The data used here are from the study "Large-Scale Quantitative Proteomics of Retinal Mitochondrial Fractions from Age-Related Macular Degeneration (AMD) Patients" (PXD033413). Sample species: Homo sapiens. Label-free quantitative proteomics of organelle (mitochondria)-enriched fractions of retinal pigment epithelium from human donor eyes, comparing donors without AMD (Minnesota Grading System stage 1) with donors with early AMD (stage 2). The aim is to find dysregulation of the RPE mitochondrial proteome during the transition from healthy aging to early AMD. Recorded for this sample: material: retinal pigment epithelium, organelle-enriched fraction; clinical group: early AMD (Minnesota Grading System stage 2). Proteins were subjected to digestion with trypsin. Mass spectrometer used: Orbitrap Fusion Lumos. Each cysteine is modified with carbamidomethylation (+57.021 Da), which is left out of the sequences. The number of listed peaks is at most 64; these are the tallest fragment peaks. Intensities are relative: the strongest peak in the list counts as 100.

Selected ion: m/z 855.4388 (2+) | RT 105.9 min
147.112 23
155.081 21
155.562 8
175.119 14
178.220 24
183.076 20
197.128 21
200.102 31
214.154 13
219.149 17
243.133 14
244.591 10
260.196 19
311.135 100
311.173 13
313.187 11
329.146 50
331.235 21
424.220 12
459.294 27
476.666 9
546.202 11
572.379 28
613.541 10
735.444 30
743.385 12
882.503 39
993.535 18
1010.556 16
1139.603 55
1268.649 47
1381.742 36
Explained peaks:
147.112	y1
183.076	b2-H2O
200.102	int AQ
243.133	int LE
260.196	y2
311.135	b3-H2O
313.187	int AQL
329.146	b3
331.235	y3
424.220	b4-H2O
459.294	y4
572.379	y5
735.444	y6
882.503	y7
993.535	y8-NH3
1010.556	y8
1139.603	y9
1268.649	y10
1381.742	y11
Best match: EAQLEEQFYLQALK
Certainty: confident
Molecular formula: C78H120N18O25 | Error: -2.4 ppm | Taxon: Homo sapiens | Precursor neutral mass: 1708.863 Da